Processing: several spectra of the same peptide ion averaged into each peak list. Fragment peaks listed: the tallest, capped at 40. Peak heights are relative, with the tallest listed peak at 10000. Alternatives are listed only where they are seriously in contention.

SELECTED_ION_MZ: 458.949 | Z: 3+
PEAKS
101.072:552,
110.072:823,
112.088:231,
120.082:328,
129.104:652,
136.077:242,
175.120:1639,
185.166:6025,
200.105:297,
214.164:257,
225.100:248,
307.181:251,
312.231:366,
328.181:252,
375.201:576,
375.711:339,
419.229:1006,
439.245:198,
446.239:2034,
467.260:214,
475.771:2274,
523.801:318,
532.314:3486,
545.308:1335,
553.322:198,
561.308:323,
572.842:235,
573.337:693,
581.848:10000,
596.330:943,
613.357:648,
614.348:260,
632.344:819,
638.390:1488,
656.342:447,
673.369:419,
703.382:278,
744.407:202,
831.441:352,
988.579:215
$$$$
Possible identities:
#1 VIVLLSHPANRR - 0.99
Mods: none
Theoretical neutral mass: 1373.8256 Da
Cleavages seen: 8 of 11
What each peak is:
175.120 y(1)
613.357 y(5)
307.181 y(5) 2+
375.711 y(6) 2+
419.229 y(7) 2+
475.771 y(8) 2+
532.314 y(9) 2+
581.848 y(10) 2+
638.390 y(11) 2+
312.231 b(3)
596.330 y(5)-NH3
467.260 y(8)-NH3 2+
523.801 y(9)-NH3 2+
572.842 y(10)-H2O 2+
573.337 y(10)-NH3 2+
185.166 a(2)
225.100 int(SH)
439.245 int(PANR)
110.072 imm H
112.088 imm R-NH3

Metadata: This sample is of Escherichia coli origin. Precursor fragmentation: HCD.